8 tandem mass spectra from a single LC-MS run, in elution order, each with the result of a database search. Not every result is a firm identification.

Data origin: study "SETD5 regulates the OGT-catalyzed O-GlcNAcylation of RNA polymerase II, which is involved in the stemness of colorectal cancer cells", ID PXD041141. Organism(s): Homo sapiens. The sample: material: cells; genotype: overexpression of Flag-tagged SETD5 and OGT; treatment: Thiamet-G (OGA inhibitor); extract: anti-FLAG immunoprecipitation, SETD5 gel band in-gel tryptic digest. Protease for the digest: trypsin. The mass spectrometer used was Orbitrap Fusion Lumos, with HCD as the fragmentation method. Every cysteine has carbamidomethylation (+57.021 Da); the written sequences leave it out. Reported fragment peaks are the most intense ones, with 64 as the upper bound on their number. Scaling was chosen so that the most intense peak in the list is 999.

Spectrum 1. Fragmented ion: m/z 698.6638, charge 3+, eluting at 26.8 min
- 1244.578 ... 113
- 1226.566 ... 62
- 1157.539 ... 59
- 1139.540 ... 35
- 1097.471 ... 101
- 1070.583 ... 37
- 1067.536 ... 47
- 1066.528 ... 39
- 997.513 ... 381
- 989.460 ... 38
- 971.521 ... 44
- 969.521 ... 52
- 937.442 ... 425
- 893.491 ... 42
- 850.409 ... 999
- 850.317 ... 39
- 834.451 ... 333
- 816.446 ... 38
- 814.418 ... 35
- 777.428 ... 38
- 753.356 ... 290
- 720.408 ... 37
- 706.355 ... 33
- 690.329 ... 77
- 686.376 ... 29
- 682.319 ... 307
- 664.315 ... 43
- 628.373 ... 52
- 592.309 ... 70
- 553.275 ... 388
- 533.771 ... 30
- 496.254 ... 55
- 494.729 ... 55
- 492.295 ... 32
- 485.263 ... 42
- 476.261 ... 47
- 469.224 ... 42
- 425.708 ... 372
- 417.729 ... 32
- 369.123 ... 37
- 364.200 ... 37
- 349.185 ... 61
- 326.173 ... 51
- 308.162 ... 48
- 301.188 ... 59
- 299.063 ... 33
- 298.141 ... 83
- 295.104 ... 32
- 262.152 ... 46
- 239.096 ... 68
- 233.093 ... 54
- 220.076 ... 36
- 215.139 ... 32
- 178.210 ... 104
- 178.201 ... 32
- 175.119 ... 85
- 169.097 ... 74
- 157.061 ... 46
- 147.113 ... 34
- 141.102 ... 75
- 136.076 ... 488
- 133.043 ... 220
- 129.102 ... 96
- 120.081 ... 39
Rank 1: KPLH[+15.9949]LDGGYCSPAEGFSSR
Conf.: 0.60
Competing matches: KP[+15.9949]LHLDGGYCSPAEGFSSR (confidence 0.10)
Positional isomers that this scan does not fully resolve.
Assignments, taking the likeliest candidate:
- 1244.578 ... 113 b11
- 1226.566 ... 62 b11-H2O
- 1157.539 ... 59 b10
- 1139.540 ... 35 b10-H2O
- 1097.471 ... 101 y10
- 1070.583 ... 37 ?
- 1067.536 ... 47 ?
- 1066.528 ... 39 ?
- 997.513 ... 381 b9
- 989.460 ... 38 ?
- 971.521 ... 44 ?
- 969.521 ... 52 a9
- 937.442 ... 425 y9
- 893.491 ... 42 ?
- 850.409 ... 999 y8
- 850.317 ... 39 ?
- 834.451 ... 333 b8
- 816.446 ... 38 b8-H2O
- 814.418 ... 35 ?
- 777.428 ... 38 b7
- 753.356 ... 290 y7
- 720.408 ... 37 b6
- 706.355 ... 33 ?
- 690.329 ... 77 ?
- 686.376 ... 29 ?
- 682.319 ... 307 y6
- 664.315 ... 43 ?
- 628.373 ... 52 ?
- 592.309 ... 70 PLH[+15.9949]LD internal
- 553.275 ... 388 y5
- 533.771 ... 30 ?
- 496.254 ... 55 y4
- 494.729 ... 55 ?
- 492.295 ... 32 b4
- 485.263 ... 42 ?
- 476.261 ... 47 ?
- 469.224 ... 42 y9++
- 425.708 ... 372 y8++
- 417.729 ... 32 b8++
- 369.123 ... 37 ?
- 364.200 ... 37 PLH[+15.9949] internal
- 349.185 ... 61 y3
- 326.173 ... 51 ?
- 308.162 ... 48 ?
- 301.188 ... 59 ?
- 299.063 ... 33 ?
- 298.141 ... 83 PAE internal
- 295.104 ... 32 ?
- 262.152 ... 46 y2
- 239.096 ... 68 ?
- 233.093 ... 54 ?
- 220.076 ... 36 ?
- 215.139 ... 32 ?
- 178.210 ... 104 ?
- 178.201 ... 32 ?
- 175.119 ... 85 y1
- 169.097 ... 74 PA internal
- 157.061 ... 46 ?
- 147.113 ... 34 ?
- 141.102 ... 75 PA-CO internal
- 136.076 ... 488 imm Y
- 133.043 ... 220 imm C(cam)
- 129.102 ... 96 ?
- 120.081 ... 39 imm F

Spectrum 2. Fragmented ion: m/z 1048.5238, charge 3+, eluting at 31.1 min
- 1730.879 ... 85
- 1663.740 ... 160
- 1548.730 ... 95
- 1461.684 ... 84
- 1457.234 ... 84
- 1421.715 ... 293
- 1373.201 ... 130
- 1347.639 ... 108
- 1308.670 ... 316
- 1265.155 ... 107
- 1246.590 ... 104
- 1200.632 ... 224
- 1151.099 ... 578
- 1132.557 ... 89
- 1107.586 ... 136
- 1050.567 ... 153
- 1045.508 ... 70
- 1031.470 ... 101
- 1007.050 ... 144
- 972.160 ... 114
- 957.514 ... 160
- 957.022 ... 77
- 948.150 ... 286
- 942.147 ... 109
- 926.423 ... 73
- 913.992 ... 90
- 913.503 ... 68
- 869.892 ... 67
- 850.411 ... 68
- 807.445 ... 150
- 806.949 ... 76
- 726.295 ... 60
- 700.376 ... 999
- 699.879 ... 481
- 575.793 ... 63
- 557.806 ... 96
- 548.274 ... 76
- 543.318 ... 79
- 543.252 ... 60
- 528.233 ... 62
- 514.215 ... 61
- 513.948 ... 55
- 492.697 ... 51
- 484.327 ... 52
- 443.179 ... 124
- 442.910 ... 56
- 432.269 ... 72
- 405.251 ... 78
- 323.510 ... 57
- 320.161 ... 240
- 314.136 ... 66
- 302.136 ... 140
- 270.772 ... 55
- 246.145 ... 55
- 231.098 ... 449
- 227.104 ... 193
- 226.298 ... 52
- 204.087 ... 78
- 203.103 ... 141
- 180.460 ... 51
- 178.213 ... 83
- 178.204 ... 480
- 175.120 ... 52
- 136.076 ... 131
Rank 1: TEAPESEVSNSVSNVTIPSTPQSVGVN[+0.9840]TRR
Conf.: 0.75
Competing matches: TEAPESEVSNSVSN[+0.9840]VTIPSTPQSVGVNTRR (confidence 0.10); TEAPESEVSNSVSNVTIPSTPQ[+0.9840]SVGVNTRR (confidence 0.10)
Positional isomers that this scan does not fully resolve.
Assignments, taking the likeliest candidate:
- 1730.879 ... 85 ?
- 1663.740 ... 160 ?
- 1548.730 ... 95 ?
- 1461.684 ... 84 ?
- 1457.234 ... 84 y28++
- 1421.715 ... 293 y27++
- 1373.201 ... 130 y26++
- 1347.639 ... 108 ?
- 1308.670 ... 316 y25++
- 1265.155 ... 107 y24++
- 1246.590 ... 104 ?
- 1200.632 ... 224 y23++
- 1151.099 ... 578 y22++
- 1132.557 ... 89 ?
- 1107.586 ... 136 y21++
- 1050.567 ... 153 y20++
- 1045.508 ... 70 ?
- 1031.470 ... 101 ?
- 1007.050 ... 144 y19++
- 972.160 ... 114 ?
- 957.514 ... 160 y18++
- 957.022 ... 77 ?
- 948.150 ... 286 y27+++
- 942.147 ... 109 ?
- 926.423 ... 73 ?
- 913.992 ... 90 y17++
- 913.503 ... 68 ?
- 869.892 ... 67 ?
- 850.411 ... 68 ?
- 807.445 ... 150 y15++
- 806.949 ... 76 ?
- 726.295 ... 60 b7-H2O
- 700.376 ... 999 y13++
- 699.879 ... 481 ?
- 575.793 ... 63 ?
- 557.806 ... 96 y10++
- 548.274 ... 76 ?
- 543.318 ... 79 ?
- 543.252 ... 60 ?
- 528.233 ... 62 b5
- 514.215 ... 61 ?
- 513.948 ... 55 ?
- 492.697 ... 51 ?
- 484.327 ... 52 ?
- 443.179 ... 124 PESE internal
- 442.910 ... 56 ?
- 432.269 ... 72 y3
- 405.251 ... 78 ?
- 323.510 ... 57 ?
- 320.161 ... 240 ?
- 314.136 ... 66 PES internal
- 302.136 ... 140 b3
- 270.772 ... 55 ?
- 246.145 ... 55 ?
- 231.098 ... 449 b2
- 227.104 ... 193 PE internal
- 226.298 ... 52 ?
- 204.087 ... 78 ?
- 203.103 ... 141 a2
- 180.460 ... 51 ?
- 178.213 ... 83 ?
- 178.204 ... 480 ?
- 175.120 ... 52 y1
- 136.076 ... 131 ?

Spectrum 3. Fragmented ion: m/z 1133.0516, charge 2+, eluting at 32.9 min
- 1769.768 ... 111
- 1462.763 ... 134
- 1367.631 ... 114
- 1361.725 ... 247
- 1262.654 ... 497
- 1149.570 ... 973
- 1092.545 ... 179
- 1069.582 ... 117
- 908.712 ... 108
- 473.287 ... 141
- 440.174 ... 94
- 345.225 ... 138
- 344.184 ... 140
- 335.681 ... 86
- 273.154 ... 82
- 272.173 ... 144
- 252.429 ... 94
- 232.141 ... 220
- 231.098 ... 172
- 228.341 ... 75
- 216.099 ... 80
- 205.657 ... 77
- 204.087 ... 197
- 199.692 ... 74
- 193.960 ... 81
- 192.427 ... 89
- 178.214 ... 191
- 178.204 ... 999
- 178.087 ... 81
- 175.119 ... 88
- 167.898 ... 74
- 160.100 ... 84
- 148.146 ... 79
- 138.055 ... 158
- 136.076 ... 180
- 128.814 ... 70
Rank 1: TELACNNTVIGSQM[+31.9898]QLQLGR
Conf.: 0.85
Elemental formula: C91H157N29O34S2 | Error: -0.1 ppm | Matched intensity: 47%
Assignments:
- 1769.768 ... 111 ?
- 1462.763 ... 134 y13
- 1367.631 ... 114 ?
- 1361.725 ... 247 y12
- 1262.654 ... 497 y11
- 1149.570 ... 973 y10
- 1092.545 ... 179 y9
- 1069.582 ... 117 ?
- 908.712 ... 108 ?
- 473.287 ... 141 y4
- 440.174 ... 94 ?
- 345.225 ... 138 y3
- 344.184 ... 140 b3
- 335.681 ... 86 ?
- 273.154 ... 82 ?
- 272.173 ... 144 ?
- 252.429 ... 94 ?
- 232.141 ... 220 y2
- 231.098 ... 172 b2
- 228.341 ... 75 ?
- 216.099 ... 80 NT internal
- 205.657 ... 77 ?
- 204.087 ... 197 ?
- 199.692 ... 74 ?
- 193.960 ... 81 ?
- 192.427 ... 89 ?
- 178.214 ... 191 ?
- 178.204 ... 999 ?
- 178.087 ... 81 ?
- 175.119 ... 88 y1
- 167.898 ... 74 ?
- 160.100 ... 84 ?
- 148.146 ... 79 ?
- 138.055 ... 158 ?
- 136.076 ... 180 ?
- 128.814 ... 70 ?

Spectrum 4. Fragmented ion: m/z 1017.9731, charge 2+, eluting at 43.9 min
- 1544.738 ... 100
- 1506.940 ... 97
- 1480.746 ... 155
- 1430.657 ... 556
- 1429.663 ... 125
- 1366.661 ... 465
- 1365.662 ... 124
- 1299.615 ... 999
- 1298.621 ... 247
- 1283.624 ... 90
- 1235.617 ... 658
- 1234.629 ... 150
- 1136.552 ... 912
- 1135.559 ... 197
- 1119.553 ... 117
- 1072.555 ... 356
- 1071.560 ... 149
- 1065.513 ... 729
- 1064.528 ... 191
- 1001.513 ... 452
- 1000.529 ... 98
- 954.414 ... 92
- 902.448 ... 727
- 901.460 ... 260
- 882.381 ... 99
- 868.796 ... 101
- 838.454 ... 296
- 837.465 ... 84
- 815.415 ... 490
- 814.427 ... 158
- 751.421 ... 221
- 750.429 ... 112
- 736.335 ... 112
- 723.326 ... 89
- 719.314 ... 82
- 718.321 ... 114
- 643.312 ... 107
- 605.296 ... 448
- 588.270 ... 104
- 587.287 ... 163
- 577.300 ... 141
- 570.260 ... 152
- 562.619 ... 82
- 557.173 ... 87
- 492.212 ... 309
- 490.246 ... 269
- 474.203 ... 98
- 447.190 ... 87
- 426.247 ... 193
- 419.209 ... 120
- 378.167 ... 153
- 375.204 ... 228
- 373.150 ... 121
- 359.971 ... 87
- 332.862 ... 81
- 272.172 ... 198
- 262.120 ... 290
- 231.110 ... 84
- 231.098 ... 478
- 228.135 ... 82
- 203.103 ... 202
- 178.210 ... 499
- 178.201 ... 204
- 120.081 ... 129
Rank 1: TEFNLMYAYSPLN[+0.9840]AM[+15.9949]PR
Conf.: 0.95
Elemental formula: C91H135N21O28S2 | Error: +4.4 ppm | Matched intensity: 66%
Assignments:
- 1544.738 ... 100 ?
- 1506.940 ... 97 ?
- 1480.746 ... 155 ?
- 1430.657 ... 556 b12
- 1429.663 ... 125 ?
- 1366.661 ... 465 y12-CH4SO
- 1365.662 ... 124 ?
- 1299.615 ... 999 y11
- 1298.621 ... 247 ?
- 1283.624 ... 90 ?
- 1235.617 ... 658 y11-CH4SO
- 1234.629 ... 150 ?
- 1136.552 ... 912 y10
- 1135.559 ... 197 ?
- 1119.553 ... 117 ?
- 1072.555 ... 356 ?
- 1071.560 ... 149 ?
- 1065.513 ... 729 y9
- 1064.528 ... 191 ?
- 1001.513 ... 452 y9-CH4SO
- 1000.529 ... 98 ?
- 954.414 ... 92 ?
- 902.448 ... 727 y8
- 901.460 ... 260 ?
- 882.381 ... 99 b7-NH3
- 868.796 ... 101 ?
- 838.454 ... 296 ?
- 837.465 ... 84 ?
- 815.415 ... 490 y7
- 814.427 ... 158 ?
- 751.421 ... 221 ?
- 750.429 ... 112 ?
- 736.335 ... 112 b6
- 723.326 ... 89 ?
- 719.314 ... 82 b6-NH3
- 718.321 ... 114 b6-H2O
- 643.312 ... 107 ?
- 605.296 ... 448 b5
- 588.270 ... 104 b5-NH3
- 587.287 ... 163 b5-H2O
- 577.300 ... 141 a5
- 570.260 ... 152 ?
- 562.619 ... 82 ?
- 557.173 ... 87 ?
- 492.212 ... 309 b4
- 490.246 ... 269 y4
- 474.203 ... 98 b4-H2O
- 447.190 ... 87 LN[+0.9840]AM[+15.9949] internal
- 426.247 ... 193 y4-CH4SO
- 419.209 ... 120 y3
- 378.167 ... 153 b3
- 375.204 ... 228 FNL internal
- 373.150 ... 121 ?
- 359.971 ... 87 ?
- 332.862 ... 81 ?
- 272.172 ... 198 y2
- 262.120 ... 290 FN internal
- 231.110 ... 84 ?
- 231.098 ... 478 b2
- 228.135 ... 82 NL internal
- 203.103 ... 202 a2
- 178.210 ... 499 ?
- 178.201 ... 204 ?
- 120.081 ... 129 imm F

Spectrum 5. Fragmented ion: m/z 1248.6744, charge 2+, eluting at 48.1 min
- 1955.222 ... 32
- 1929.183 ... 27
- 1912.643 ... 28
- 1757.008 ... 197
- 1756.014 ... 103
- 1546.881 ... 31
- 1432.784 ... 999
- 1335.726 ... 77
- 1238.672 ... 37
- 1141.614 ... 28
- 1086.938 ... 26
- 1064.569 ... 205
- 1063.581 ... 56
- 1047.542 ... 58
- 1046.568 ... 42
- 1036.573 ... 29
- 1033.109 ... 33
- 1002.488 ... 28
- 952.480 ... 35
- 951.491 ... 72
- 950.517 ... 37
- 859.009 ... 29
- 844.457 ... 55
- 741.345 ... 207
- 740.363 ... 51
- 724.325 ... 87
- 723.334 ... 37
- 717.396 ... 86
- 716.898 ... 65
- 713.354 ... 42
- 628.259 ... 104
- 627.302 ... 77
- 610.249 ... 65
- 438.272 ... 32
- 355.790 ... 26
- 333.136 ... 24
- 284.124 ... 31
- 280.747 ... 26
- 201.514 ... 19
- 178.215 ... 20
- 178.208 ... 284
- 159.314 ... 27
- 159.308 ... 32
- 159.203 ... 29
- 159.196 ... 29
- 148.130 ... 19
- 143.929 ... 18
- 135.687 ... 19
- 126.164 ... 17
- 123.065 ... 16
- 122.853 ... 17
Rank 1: NPN[+0.9840]ATELPLLPPPPSLPTIGAETR
Conf.: 0.60
Competing matches: N[+0.9840]PNATELPLLPPPPSLPTIGAETR (confidence 0.25)
Positional isomers that this scan does not fully resolve.
Assignments, taking the likeliest candidate:
- 1955.222 ... 32 ?
- 1929.183 ... 27 ?
- 1912.643 ... 28 ?
- 1757.008 ... 197 y17 isotope
- 1756.014 ... 103 y17
- 1546.881 ... 31 ?
- 1432.784 ... 999 y14
- 1335.726 ... 77 y13
- 1238.672 ... 37 y12
- 1141.614 ... 28 y11
- 1086.938 ... 26 ?
- 1064.569 ... 205 b10
- 1063.581 ... 56 ?
- 1047.542 ... 58 b10-NH3
- 1046.568 ... 42 b10-H2O
- 1036.573 ... 29 a10
- 1033.109 ... 33 ?
- 1002.488 ... 28 ?
- 952.480 ... 35 ?
- 951.491 ... 72 b9
- 950.517 ... 37 ?
- 859.009 ... 29 ?
- 844.457 ... 55 y8
- 741.345 ... 207 b7
- 740.363 ... 51 ?
- 724.325 ... 87 b7-NH3
- 723.334 ... 37 b7-H2O
- 717.396 ... 86 y14++ isotope
- 716.898 ... 65 y14++
- 713.354 ... 42 a7
- 628.259 ... 104 b6
- 627.302 ... 77 PN[+0.9840]ATEL internal
- 610.249 ... 65 b6-H2O
- 438.272 ... 32 ?
- 355.790 ... 26 ?
- 333.136 ... 24 ?
- 284.124 ... 31 PN[+0.9840]A internal
- 280.747 ... 26 ?
- 201.514 ... 19 ?
- 178.215 ... 20 ?
- 178.208 ... 284 ?
- 159.314 ... 27 ?
- 159.308 ... 32 ?
- 159.203 ... 29 ?
- 159.196 ... 29 ?
- 148.130 ... 19 ?
- 143.929 ... 18 ?
- 135.687 ... 19 ?
- 126.164 ... 17 ?
- 123.065 ... 16 ?
- 122.853 ... 17 ?

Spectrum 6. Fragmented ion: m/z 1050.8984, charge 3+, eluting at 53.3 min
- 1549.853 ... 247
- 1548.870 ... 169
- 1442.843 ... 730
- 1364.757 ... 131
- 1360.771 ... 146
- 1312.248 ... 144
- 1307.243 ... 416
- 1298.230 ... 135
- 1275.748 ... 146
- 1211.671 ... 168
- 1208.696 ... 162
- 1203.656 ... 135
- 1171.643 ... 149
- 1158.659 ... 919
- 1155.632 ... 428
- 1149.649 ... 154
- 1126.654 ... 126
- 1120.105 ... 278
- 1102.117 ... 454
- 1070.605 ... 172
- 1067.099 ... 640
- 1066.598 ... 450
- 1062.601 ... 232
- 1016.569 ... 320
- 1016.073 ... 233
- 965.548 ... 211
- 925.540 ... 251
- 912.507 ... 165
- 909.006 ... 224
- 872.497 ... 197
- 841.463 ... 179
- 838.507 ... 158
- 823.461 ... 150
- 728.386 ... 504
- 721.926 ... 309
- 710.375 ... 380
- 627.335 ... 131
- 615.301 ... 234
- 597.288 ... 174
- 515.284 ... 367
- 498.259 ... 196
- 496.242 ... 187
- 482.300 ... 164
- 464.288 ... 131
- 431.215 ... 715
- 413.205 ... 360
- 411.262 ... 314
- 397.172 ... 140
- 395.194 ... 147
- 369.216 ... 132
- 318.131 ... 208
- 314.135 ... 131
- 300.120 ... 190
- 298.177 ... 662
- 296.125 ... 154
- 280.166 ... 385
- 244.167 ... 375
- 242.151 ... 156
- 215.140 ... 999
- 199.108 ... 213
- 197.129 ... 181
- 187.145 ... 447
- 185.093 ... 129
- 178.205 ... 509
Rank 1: ITTDPTVLATTLNM[+15.9949]LP[+15.9949]GLIHSPLICTTPK
Conf.: 0.25
Competing matches: ITTDPTVLATTLNM[+15.9949]LPGLIH[+15.9949]SPLICTTPK (confidence 0.10)
Positional isomers that this scan does not fully resolve.
Assignments, taking the likeliest candidate:
- 1549.853 ... 247 y14
- 1548.870 ... 169 ?
- 1442.843 ... 730 ?
- 1364.757 ... 131 ?
- 1360.771 ... 146 ?
- 1312.248 ... 144 ?
- 1307.243 ... 416 ?
- 1298.230 ... 135 ?
- 1275.748 ... 146 ?
- 1211.671 ... 168 ?
- 1208.696 ... 162 ?
- 1203.656 ... 135 y22-NH3++
- 1171.643 ... 149 ?
- 1158.659 ... 919 ?
- 1155.632 ... 428 ?
- 1149.649 ... 154 ?
- 1126.654 ... 126 ?
- 1120.105 ... 278 y20++
- 1102.117 ... 454 ?
- 1070.605 ... 172 ?
- 1067.099 ... 640 ?
- 1066.598 ... 450 ?
- 1062.601 ... 232 ?
- 1016.569 ... 320 ?
- 1016.073 ... 233 ?
- 965.548 ... 211 ?
- 925.540 ... 251 ?
- 912.507 ... 165 b9
- 909.006 ... 224 ?
- 872.497 ... 197 ?
- 841.463 ... 179 b8
- 838.507 ... 158 ?
- 823.461 ... 150 b8-H2O
- 728.386 ... 504 b7
- 721.926 ... 309 ?
- 710.375 ... 380 b7-H2O
- 627.335 ... 131 ?
- 615.301 ... 234 ?
- 597.288 ... 174 ?
- 515.284 ... 367 ?
- 498.259 ... 196 ?
- 496.242 ... 187 ?
- 482.300 ... 164 PTVLA internal
- 464.288 ... 131 ?
- 431.215 ... 715 b4
- 413.205 ... 360 b4-H2O
- 411.262 ... 314 PTVL internal
- 397.172 ... 140 ?
- 395.194 ... 147 ?
- 369.216 ... 132 ?
- 318.131 ... 208 TTD internal
- 314.135 ... 131 TDP internal
- 300.120 ... 190 TTD-H2O internal
- 298.177 ... 662 b3-H2O
- 296.125 ... 154 TDP-H2O internal
- 280.166 ... 385 ?
- 244.167 ... 375 y2
- 242.151 ... 156 ?
- 215.140 ... 999 b2
- 199.108 ... 213 ?
- 197.129 ... 181 b2-H2O
- 187.145 ... 447 a2
- 185.093 ... 129 ?
- 178.205 ... 509 ?

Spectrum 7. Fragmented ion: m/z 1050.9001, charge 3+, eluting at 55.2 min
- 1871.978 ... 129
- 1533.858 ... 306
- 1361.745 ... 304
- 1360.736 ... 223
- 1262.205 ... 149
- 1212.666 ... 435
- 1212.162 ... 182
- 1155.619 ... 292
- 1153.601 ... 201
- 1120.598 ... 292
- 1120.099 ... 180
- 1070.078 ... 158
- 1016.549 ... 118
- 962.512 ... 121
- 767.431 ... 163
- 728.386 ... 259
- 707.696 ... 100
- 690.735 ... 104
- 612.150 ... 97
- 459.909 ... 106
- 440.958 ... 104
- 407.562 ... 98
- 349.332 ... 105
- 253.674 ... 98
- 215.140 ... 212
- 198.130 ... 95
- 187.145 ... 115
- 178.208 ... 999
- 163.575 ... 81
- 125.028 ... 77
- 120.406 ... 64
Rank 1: ITTDPTVLATTLNM[+31.9898]LPGLIHSPLICTTPK
Conf.: 0.40
Assignments:
- 1871.978 ... 129 ?
- 1533.858 ... 306 y14
- 1361.745 ... 304 ?
- 1360.736 ... 223 y25++
- 1262.205 ... 149 ?
- 1212.666 ... 435 y22++ isotope
- 1212.162 ... 182 y22++
- 1155.619 ... 292 y21++
- 1153.601 ... 201 y10
- 1120.598 ... 292 y20++ isotope
- 1120.099 ... 180 y20++
- 1070.078 ... 158 ?
- 1016.549 ... 118 y9
- 962.512 ... 121 y17++
- 767.431 ... 163 y14++
- 728.386 ... 259 b7
- 707.696 ... 100 ?
- 690.735 ... 104 ?
- 612.150 ... 97 ?
- 459.909 ... 106 ?
- 440.958 ... 104 ?
- 407.562 ... 98 ?
- 349.332 ... 105 ?
- 253.674 ... 98 ?
- 215.140 ... 212 b2
- 198.130 ... 95 ?
- 187.145 ... 115 a2
- 178.208 ... 999 ?
- 163.575 ... 81 ?
- 125.028 ... 77 ?
- 120.406 ... 64 ?

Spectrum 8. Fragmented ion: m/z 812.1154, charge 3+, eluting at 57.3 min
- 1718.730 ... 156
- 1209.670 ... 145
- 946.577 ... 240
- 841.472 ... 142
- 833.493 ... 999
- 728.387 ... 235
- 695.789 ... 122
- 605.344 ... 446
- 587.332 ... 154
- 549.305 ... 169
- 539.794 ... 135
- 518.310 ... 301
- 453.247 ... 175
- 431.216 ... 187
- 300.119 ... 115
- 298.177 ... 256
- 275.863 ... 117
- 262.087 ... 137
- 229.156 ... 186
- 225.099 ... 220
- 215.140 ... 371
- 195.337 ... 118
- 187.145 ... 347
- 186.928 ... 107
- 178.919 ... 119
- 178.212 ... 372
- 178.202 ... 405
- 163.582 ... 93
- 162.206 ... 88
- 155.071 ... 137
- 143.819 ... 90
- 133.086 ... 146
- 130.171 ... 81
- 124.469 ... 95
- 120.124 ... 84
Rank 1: ITTDPTVLATTLNM[+15.9949]LPGLIHSPL
Conf.: 0.90
Elemental formula: C109H184N26O34S | Error: +2.2 ppm | Matched intensity: 60%
Assignments:
- 1718.730 ... 156 ?
- 1209.670 ... 145 b12-H2O
- 946.577 ... 240 y9
- 841.472 ... 142 b8
- 833.493 ... 999 y8
- 728.387 ... 235 b7
- 695.789 ... 122 ?
- 605.344 ... 446 PGLIHS internal
- 587.332 ... 154 ?
- 549.305 ... 169 ?
- 539.794 ... 135 ?
- 518.310 ... 301 PGLIH internal
- 453.247 ... 175 y4
- 431.216 ... 187 b4
- 300.119 ... 115 ?
- 298.177 ... 256 b3-H2O
- 275.863 ... 117 ?
- 262.087 ... 137 NM[+15.9949] internal
- 229.156 ... 186 y2
- 225.099 ... 220 HS internal
- 215.140 ... 371 b2
- 195.337 ... 118 ?
- 187.145 ... 347 a2
- 186.928 ... 107 ?
- 178.919 ... 119 ?
- 178.212 ... 372 ?
- 178.202 ... 405 ?
- 163.582 ... 93 ?
- 162.206 ... 88 ?
- 155.071 ... 137 ?
- 143.819 ... 90 ?
- 133.086 ... 146 ?
- 130.171 ... 81 ?
- 124.469 ... 95 ?
- 120.124 ... 84 ?